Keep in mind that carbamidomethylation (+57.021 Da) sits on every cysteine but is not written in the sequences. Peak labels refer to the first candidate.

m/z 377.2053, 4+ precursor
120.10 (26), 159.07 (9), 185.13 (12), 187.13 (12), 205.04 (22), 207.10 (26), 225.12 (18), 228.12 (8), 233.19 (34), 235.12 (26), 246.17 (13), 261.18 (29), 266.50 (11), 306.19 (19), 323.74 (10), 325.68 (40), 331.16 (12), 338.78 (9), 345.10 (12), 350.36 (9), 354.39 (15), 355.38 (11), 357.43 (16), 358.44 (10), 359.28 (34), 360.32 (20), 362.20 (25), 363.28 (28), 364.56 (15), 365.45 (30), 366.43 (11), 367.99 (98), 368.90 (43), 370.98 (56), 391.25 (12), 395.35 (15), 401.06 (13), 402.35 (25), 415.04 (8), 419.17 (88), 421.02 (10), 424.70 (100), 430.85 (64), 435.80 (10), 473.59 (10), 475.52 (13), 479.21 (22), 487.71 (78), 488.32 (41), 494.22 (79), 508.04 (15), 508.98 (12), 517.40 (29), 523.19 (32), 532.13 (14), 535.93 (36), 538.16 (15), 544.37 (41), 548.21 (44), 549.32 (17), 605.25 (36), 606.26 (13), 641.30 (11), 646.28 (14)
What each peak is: 523.19 y4, 430.85 y7^2 +ISH, 487.71 y8^2 +N, 325.68 y8^3, 544.37 y9^2 +I, 424.70 y11^3 +AL, 235.12 b2 +AY, 306.19 b3 +A, 419.17 b4 +L, 646.28 b6 +IN, 323.74 b6^2, 207.10 a2
Putative IDs:
1. AYALINISHPNHR - firm, 99%
Mass error: +1.5 ppm; Matched intensity: 32%; Backbone bonds with an ion: 6 of 12; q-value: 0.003; Order taken from the database: A1-Y2, I7-H9, P10-R13

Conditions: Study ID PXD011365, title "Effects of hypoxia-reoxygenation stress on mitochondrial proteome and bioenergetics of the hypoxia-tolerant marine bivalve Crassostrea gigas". The sample comes from Magallana gigas. Sample details: material: gill mitochondria; extract: phosphoprotein-enriched mitochondrial proteins. Digestion was done with trypsin. MS2 resolution: low (0.5 m/z tolerance).